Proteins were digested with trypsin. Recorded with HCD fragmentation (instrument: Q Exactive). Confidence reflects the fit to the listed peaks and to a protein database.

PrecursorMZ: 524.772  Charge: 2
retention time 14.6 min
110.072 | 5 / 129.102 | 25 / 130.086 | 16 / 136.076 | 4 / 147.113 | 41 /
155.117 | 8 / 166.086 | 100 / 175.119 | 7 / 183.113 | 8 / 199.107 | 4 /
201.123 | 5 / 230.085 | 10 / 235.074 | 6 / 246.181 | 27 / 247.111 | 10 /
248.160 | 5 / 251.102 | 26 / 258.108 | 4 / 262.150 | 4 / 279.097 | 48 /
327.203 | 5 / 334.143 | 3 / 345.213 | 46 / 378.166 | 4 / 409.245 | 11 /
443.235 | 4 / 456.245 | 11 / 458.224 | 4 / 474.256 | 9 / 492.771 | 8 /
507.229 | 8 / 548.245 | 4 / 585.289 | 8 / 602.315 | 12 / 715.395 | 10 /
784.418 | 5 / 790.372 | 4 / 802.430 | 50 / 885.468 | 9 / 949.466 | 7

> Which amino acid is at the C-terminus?
Lysine, i.e. K.

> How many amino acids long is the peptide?
9 residues.

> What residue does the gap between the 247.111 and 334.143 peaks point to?
The step is 87.032; serine (S) has residue mass 87.032 and matches it.

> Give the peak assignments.
147.113 = y1+ +K; 248.160 = y2+ +T; 345.213 = y3+ +P; 474.256 = y4+ +E; 602.315 = y5+ +Q; 715.395 = y6+ +L; 802.430 = y7+ +S; 949.466 = y8+ +M[+15.9949]; 247.111 = b2+ +VM[+15.9949]; 334.143 = b3+ +S; 129.102 = y1-H2O+; 130.086 = y1-NH3+; 327.203 = y3-H2O+; 456.245 = y4-H2O+; 585.289 = y5-NH3+; 784.418 = y7-H2O+; 885.468 = y8-CH4SO+; 183.113 = b2-CH4SO+; 492.771 = precursor-CH4SO++; 199.107 = internal PT; 201.123 = internal SL; 235.074 = internal M[+15.9949]S; 258.108 = internal QE; 458.224 = internal SLQE

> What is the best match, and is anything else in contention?
* VM[+15.9949]SLQEPTK (prob. 99%)

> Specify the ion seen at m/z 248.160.
The ion observed at m/z 248.160 is y2+. It represents the last 2 residues (TK), charge 1+.

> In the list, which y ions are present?
y1, y2, y3, y4, y5, y6, y7 and y8.